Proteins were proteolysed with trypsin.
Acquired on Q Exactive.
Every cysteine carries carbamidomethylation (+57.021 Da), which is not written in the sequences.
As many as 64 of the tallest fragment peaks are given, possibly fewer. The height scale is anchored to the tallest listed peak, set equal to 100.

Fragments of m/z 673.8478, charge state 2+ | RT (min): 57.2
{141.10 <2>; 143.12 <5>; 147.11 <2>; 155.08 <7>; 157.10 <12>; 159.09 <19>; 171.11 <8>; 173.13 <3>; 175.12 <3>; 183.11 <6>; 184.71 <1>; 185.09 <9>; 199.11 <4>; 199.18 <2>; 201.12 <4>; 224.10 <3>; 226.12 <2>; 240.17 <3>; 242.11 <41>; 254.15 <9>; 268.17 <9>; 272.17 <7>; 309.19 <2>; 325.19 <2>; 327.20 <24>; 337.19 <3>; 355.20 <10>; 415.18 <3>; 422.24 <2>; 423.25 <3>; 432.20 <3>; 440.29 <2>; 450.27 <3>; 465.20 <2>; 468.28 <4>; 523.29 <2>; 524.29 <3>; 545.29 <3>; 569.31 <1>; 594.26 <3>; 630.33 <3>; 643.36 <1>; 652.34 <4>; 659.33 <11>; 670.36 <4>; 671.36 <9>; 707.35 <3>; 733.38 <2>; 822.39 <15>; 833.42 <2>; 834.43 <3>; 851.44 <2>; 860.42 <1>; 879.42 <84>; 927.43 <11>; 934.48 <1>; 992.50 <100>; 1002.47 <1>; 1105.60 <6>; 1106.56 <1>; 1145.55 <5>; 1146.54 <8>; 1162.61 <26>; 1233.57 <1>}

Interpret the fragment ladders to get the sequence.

At charge 2+, a precursor m/z of 673.8478 gives a neutral mass of 1345.681 Da.

y series, C-terminal end first, starting from the mass of water plus a proton (19.018):
y1 175.12: +156.10 = R
y2 272.17: +97.05 = P
y3 432.20: +160.03 = C(+57.02)
y4 545.29: +113.09 = L/I
y5 659.33: +114.04 = N
y6 822.39: +163.06 = Y
y7 879.42: +57.03 = G
y8 992.50: +113.08 = L/I
y10 1162.61: +170.11 = a gap that could be A + V, or G + L/I
Remaining mass between the last y ion and MH+: 184.08 = a gap that could be P + S

Take a proton (1.007) as the start and read the b series from the N-terminus:
b2 185.09: +184.08 = a gap that could be P + S
b3 242.11: +57.02 = G
b4 355.20: +113.09 = L/I
b5 468.28: +113.08 = L/I

Together the steps give (184.08 Da)GLLGYNLCPR, with each open stretch written as its mass. L is written for L/I.

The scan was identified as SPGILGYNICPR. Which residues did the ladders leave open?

184.08: SP, 184.085 by calculation
The peptide's calculated mass is 1345.681 Da.

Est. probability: 99%
Interpreted peaks: 992.50: y8, 879.42: y7, 242.11: b3, 1162.61: y10, 327.20: a4, 822.39: y6, 157.10: a2, 659.33: y5, 355.20: b4, 185.09: b2, 268.17: PGI internal, 171.11: GI internal, 272.17: y2, 155.08: PG internal, 143.12: GI-CO internal, 670.36: b7-H2O, 468.28: b5, 450.27: b5-H2O, 630.33: y11(2+), 175.12: y1, 337.19: b4-H2O, 224.10: b3-H2O, 545.29: y4, 415.18: y3-NH3, 432.20: y3